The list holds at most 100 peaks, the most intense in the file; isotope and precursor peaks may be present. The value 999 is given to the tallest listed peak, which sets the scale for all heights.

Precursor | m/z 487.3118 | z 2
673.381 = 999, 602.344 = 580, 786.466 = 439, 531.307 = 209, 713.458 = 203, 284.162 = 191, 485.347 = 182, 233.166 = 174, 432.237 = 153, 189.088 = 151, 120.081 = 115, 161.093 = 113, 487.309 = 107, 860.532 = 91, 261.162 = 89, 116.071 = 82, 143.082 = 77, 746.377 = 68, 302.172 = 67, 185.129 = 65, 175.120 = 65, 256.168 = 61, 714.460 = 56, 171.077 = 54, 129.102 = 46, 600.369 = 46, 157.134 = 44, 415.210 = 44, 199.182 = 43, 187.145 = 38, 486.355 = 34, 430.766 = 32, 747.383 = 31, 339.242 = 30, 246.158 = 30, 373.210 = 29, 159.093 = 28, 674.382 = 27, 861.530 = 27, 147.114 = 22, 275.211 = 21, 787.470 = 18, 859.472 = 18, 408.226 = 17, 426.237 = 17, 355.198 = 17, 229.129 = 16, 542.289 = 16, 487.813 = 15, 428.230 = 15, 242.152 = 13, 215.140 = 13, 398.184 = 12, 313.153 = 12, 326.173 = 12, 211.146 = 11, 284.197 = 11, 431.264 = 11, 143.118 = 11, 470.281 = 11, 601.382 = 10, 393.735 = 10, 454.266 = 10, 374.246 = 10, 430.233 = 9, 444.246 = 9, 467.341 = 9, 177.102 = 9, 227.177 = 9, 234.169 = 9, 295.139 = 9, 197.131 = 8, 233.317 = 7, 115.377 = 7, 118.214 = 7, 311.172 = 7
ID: LFLDPLKK
Match confidence: almost certain, 99%
Modified residues: none
Calculated monoisotopic mass: 972.6008 Da
Mass error: +8.5 ppm
Share of listed intensity explained: 24%
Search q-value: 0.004
Order not shown by the fragments: P5-L6
Assignments: 147.114 = y1; 275.211 = y2; 485.347 = y4; 600.369 = y5; 713.458 = y6; 860.532 = y7; 430.766 = y7++; 261.162 = b2; 374.246 = b3; 129.102 = y1-H2O; 233.166 = a2; 487.309 = parent++; 120.081 = imm F; 234.169 = a2 iso1; 431.264 = y7++ iso1; 486.355 = y4 iso1; 487.813 = parent++ iso1; 714.460 = y6 iso1; 861.530 = y7 iso1
Likely also present: STIAAVWAR, 2+, precursor 487.78. Ions: 175.120 = y1; 189.088 = b2; 246.158 = y2; 302.172 = b3; 373.210 = b4; 432.237 = y3; 444.246 = b5; 531.307 = y4; 602.344 = y5; 673.381 = y6; 786.466 = y7

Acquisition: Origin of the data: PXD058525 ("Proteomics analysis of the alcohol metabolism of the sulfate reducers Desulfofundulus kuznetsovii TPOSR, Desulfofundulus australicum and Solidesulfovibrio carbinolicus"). Experimental condition: material: cells; genotype: wild type; treatment: electron donor: methanol; dose: 20 mM; medium: sulfate basal medium with cobalt and vitamin B12; time: mid-exponential phase. The protease used was trypsin. Instrument: Orbitrap Exploris 480 (fragmentation by HCD).